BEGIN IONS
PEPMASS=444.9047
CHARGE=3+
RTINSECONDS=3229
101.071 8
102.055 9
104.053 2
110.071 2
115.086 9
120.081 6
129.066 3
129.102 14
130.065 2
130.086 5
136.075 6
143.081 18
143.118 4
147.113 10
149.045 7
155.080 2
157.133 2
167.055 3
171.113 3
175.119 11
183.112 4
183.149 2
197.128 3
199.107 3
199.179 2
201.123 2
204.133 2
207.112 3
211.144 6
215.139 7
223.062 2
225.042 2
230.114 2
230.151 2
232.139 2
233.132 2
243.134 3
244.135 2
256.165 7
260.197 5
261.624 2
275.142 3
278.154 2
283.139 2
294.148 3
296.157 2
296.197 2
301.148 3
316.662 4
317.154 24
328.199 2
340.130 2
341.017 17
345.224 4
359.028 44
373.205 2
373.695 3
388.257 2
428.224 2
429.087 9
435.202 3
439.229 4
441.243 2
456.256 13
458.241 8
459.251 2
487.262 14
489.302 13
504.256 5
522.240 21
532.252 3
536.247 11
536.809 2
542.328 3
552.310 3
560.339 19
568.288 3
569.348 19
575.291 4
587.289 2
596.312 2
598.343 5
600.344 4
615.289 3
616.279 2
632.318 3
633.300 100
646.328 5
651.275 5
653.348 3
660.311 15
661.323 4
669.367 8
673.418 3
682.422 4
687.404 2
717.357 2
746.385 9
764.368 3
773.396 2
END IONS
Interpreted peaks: y1 (147.11), y2 (294.15), y4 (522.24), y4++ (261.62), y6 (764.37), y7++ (439.23), b4 (328.20), b5 (456.26), b7 (682.42), y1-H2O (129.10), y1-NH3 (130.09), y2-CH4SO (230.15), y4-CH4SO (458.24), y5-CH4SO (587.29), b2-NH3 (183.11), b3-H2O++ (120.08), b6-NH3 (552.31), immonium Q (101.07), immonium E (102.06), immonium M (104.05)
Best match: KAGAQLLEPMM(ox)K
Assignment confidence: 55%
Also possible: KAGAQLLEPM(ox)MK, 40%
Positional isomers that this scan does not fully resolve.
Measured neutral mass: 1331.692 Da
Probable co-eluting peptide: M(ox)LRDQLATQLK (3+), giving y2 (260.20), y3 (388.26), y4 (489.30), b4 (532.25), y5 (560.34), b5 (660.31), b6 (773.40)

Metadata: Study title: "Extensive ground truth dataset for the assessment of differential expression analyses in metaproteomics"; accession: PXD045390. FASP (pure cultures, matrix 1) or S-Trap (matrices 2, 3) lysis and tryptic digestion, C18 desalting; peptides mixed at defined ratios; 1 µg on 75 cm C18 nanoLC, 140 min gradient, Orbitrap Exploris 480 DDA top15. Digestion enzyme: trypsin. Fragmentation: HCD; instrument: Orbitrap Exploris 480.